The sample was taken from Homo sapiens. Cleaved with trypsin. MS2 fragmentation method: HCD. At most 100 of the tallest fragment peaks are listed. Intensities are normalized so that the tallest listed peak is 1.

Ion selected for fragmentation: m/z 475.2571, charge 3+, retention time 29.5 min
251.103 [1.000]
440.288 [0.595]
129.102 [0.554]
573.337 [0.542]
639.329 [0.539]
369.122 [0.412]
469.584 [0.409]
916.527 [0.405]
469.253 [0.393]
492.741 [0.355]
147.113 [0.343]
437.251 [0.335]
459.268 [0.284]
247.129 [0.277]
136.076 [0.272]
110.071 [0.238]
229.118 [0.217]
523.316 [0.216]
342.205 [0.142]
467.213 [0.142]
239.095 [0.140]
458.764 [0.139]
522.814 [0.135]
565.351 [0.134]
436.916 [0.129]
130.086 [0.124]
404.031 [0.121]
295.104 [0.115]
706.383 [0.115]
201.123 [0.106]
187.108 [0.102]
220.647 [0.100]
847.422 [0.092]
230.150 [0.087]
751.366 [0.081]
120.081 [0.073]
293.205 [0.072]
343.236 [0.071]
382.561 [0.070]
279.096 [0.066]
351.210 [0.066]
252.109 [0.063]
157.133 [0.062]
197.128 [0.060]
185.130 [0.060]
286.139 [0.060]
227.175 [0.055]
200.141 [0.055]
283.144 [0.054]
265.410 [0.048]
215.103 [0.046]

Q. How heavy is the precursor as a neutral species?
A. It is 1422.749 Da, since (m/z − 1.00728) × 3 gives that value.

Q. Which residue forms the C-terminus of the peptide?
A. That is lysine (K).

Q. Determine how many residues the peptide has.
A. 12 residues.

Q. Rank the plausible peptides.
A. DYTKPLEHPPVK (confidence 99%)

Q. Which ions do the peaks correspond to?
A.
a2	251.103
y4	440.288
y1-H2O	129.102
y10^2	573.337
b11^2	639.329
parent-NH3^3	469.584
y8	916.527
parent-H2O^3	469.253
b8^2	492.741
y1	147.113
imm Y	136.076
imm H	110.071
y8^2	458.764
y9^2	522.814
y11^3	436.916
y1-NH3	130.086
y6	706.383
y4^2	220.647
b7	847.422
internal-TK	230.150
y3	343.236
y10^3	382.561
b2	279.096
internal-PV	197.128